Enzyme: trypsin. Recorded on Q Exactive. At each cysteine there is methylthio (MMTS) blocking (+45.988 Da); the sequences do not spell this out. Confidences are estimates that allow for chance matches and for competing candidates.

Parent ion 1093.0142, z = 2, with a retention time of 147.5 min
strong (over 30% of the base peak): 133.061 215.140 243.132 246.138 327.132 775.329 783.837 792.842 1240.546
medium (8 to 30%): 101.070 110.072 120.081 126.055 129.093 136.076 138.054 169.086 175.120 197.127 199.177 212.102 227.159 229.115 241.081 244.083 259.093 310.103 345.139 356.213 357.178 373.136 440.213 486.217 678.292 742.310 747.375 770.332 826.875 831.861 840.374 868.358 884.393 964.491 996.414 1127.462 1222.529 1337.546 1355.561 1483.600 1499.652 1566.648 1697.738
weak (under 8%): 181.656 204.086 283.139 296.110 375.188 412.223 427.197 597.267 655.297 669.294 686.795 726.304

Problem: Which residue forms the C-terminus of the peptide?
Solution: Asparagine, N.

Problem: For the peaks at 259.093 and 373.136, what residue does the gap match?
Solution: The gap is 114.043, which matches asparagine (N), residue mass 114.043.

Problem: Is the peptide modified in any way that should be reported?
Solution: The answer is no.

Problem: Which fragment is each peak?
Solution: 133.061 [y1 +N], 375.188 [y3 +EL], 259.093 [b2 +EE], 373.136 [b3 +N], 486.217 [b4 +L], 868.358 [b7 +NMH], 996.414 [b8 +Q], 1127.462 [b9 +M], 1240.546 [b10 +L], 1355.561 [b11 +D], 678.292 [b11^2+], 742.310 [b12^2+ +Q], 792.842 [b13^2+ +T], 1697.738 [b14 +L], 229.115 [y2-NH3], 357.178 [y3-H2O], 241.081 [b2-H2O], 1222.529 [b10-H2O], 1337.546 [b11-H2O], 669.294 [b11-H2O^2+], 1566.648 [b13-H2O], 783.837 [b13-H2O^2+], 840.374 [b14-H2O^2+], 345.139 [a3], 197.127 [internal TL-H2O], 215.140 [internal TL], 243.132 [internal LE], 101.070 [imm. Q], 110.072 [imm. H]

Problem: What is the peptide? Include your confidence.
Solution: EENLNMHQMLDQTLLELN
Estimated confidence: firm

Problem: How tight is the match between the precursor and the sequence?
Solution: Since the calculated m/z is 1093.0168, the error works out to -2.4 ppm.